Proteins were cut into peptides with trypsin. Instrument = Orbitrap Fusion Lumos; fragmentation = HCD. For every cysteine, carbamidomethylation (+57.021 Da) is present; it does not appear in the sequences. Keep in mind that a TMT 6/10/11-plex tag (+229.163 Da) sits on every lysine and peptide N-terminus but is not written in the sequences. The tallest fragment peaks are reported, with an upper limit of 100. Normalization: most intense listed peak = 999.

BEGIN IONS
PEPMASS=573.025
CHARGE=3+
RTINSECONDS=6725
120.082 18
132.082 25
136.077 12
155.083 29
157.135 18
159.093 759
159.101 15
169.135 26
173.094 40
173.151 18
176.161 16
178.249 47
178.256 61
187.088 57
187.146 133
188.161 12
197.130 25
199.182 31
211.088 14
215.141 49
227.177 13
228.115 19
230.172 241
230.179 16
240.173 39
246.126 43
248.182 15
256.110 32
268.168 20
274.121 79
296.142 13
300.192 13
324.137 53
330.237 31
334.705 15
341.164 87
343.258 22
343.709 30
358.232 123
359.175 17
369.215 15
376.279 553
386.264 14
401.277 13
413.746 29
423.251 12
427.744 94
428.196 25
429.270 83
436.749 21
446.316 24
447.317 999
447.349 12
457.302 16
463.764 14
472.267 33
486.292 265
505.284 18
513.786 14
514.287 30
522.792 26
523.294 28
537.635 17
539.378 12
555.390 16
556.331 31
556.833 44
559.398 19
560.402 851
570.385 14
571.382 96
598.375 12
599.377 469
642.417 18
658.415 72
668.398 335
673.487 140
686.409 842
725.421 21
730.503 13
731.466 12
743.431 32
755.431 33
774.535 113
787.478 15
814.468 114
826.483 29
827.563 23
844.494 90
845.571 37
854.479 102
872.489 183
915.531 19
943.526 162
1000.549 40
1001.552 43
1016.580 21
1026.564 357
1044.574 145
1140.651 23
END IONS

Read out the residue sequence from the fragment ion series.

The 3+ precursor at m/z 573.025 corresponds to a neutral mass of 1716.053 Da.

The y series is read from the C-terminus and starts from water plus a proton (19.018):
y1 376.279: +357.261 = K(+229.16)
y2 447.317: +71.038 = A
y3 560.402: +113.085 = L/I
y4 673.487: +113.085 = L/I
y5 774.535: +101.048 = T
y6 845.571: +71.036 = A
MH+ exceeds the last y ion by 871.49, corresponding to a gap of unknown composition

The b ions, taken from the N-terminus, build up from a proton (1.007):
b1 358.232: +357.225 = Q with the terminal +229.16
b2 429.270: +71.038 = A
b3 486.292: +57.022 = G
b4 599.377: +113.085 = L/I
b5 686.409: +87.032 = S
b6 872.489: +186.080 = W
b7 943.526: +71.037 = A
b8 1044.574: +101.048 = T

Calculated mass 1716.034 Da; matched peptide QAGLSWATILAK. The steps do not tell L from I, so the letters chosen there are not shown by the ladders.

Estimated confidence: near certain, 99%
Peak assignments: 155.083 -> AT-H2O internal | 159.093 -> W immonium | 173.094 -> AT internal | 187.146 -> TI-CO internal | 197.130 -> TI-H2O internal | 199.182 -> IL-CO internal | 215.141 -> TI internal | 227.177 -> IL internal | 230.172 -> whole tag | 246.126 -> SW-CO internal | 256.110 -> SW-H2O internal | 274.121 -> SW internal | 330.237 -> a1 | 341.164 -> WAT-H2O internal | 358.232 -> b1 | 359.175 -> WAT internal | 376.279 -> y1 | 401.277 -> a2 | 429.270 -> b2 | 447.317 -> y2 | 486.292 -> b3 | 560.402 -> y3 | 571.382 -> a4 | 599.377 -> b4 | 658.415 -> a5 | 668.398 -> b5-H2O | 673.487 -> y4 | 686.409 -> b5 | 774.535 -> y5 | 827.563 -> y6-H2O | 844.494 -> a6 | 845.571 -> y6 | 854.479 -> b6-H2O | 872.489 -> b6 | 915.531 -> a7 | 943.526 -> b7 | 1016.580 -> a8 | 1026.564 -> b8-H2O | 1044.574 -> b8